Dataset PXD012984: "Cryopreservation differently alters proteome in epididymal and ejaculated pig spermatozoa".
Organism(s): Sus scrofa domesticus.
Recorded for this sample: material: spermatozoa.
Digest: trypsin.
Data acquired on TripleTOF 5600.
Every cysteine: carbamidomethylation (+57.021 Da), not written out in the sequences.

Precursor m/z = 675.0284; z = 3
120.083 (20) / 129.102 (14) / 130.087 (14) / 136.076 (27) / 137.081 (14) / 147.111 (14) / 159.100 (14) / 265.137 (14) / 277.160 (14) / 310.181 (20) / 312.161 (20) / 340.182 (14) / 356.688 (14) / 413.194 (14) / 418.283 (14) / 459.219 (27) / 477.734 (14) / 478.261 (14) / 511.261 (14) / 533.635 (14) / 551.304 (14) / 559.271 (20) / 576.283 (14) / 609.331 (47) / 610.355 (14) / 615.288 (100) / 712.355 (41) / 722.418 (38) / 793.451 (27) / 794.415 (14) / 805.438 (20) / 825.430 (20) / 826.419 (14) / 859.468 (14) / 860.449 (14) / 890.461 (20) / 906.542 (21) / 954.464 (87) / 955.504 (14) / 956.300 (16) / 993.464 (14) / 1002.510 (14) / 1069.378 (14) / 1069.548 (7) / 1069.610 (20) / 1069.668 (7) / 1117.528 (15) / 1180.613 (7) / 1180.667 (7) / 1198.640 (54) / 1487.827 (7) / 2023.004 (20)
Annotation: 129.102 y1-H2O; 130.087 y1-NH3; 136.076 imm Y; 147.111 y1; 310.181 y2; 340.182 internal PIE; 477.734 b8++; 559.271 b9++; 609.331 y4; 615.288 b5; 712.355 b6; 722.418 y5; 793.451 y6; 825.430 b7; 860.449 y14++; 890.461 b8-CH4SO; 906.542 y7; 954.464 b8; 1069.610 y8; 1117.528 b9; 1180.613 y9-H2O; 1198.640 y9
Best candidate: M(+15.99)RPVDPIEYLALWIYK [99%]
Molecular formula: C97H147N21O24S
Theoretical neutral mass: 2022.0649 Da
Precursor error: -0.7 ppm
Explained intensity: 61%